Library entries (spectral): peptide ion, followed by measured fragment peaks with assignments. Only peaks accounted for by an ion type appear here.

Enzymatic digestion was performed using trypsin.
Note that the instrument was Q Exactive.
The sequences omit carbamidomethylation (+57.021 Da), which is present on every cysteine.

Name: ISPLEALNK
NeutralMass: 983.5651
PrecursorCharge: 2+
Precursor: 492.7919
productMz: [173.129,129.103,574.318,687.404,411.225,392.731,445.276,261.156,201.123,147.113,784.456,314.172,340.187,130.086,374.240,638.355]
h: [100,100,91,80,72,65,63,56,54,40,33,32,30,26,26,19]
label: ["a2","y1-18","y5","y6","int PLEA","y7^2+","y4","y2","b2","y1","y7","int LEA","int PLE","y1-17","y3","int PLEALN"]
How sure: confident, 99%

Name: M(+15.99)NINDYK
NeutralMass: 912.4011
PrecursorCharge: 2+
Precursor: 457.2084
productMz: [310.176,136.076,129.102,147.113,130.086,539.248,262.086,198.087,425.203,343.161,652.326,292.165,522.222]
h: [100,90,69,60,49,33,24,16,15,15,12,11,8]
label: ["y2","immonium Y","y1-18","y1","y1-17","y4","b2","b2-64","y3","int IND","y5","y2-18","y4-17"]
How sure: confident, 99%

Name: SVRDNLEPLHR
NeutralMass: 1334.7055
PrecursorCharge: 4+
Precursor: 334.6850
productMz: [522.315,175.120,312.179,159.113,110.072,102.056,386.178,425.262,485.248,633.346,295.152,572.280,499.262,458.233,112.087,505.288,371.205]
h: [100,59,49,44,36,30,29,28,22,21,13,13,12,9,8,8,6]
label: ["y4","y1","y2","a2","immonium H","immonium E","int RDN","y3","int VRDN","y5-18","y2-17","b5","int RDNL","b4","immonium R-17","y4-17","int VRD"]
How sure: confident, 99%